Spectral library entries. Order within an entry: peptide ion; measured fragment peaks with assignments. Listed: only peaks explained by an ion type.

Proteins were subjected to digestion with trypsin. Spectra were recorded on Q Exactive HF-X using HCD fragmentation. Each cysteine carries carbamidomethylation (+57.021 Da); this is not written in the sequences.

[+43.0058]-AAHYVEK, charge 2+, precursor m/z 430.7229
102.057/16% immonium E
110.073/50% immonium H
115.052/33% b1
129.104/100% y1-H2O
130.088/50% y1-NH3
136.078/45% immonium Y
147.115/71% y1
186.091/11% b2
258.149/19% y2-H2O
295.156/7% a3
323.151/26% b3
338.181/77% y5 2+
373.700/34% y6 2+
375.230/10% y3
400.204/8% HYV internal
422.209/26% parent-NH3 2+
486.214/28% b4
529.247/12% HYVE internal
538.294/37% y4
675.354/29% y5
714.328/8% b6
729.361/9% y6-NH3
746.394/15% y6
Estimated confidence: high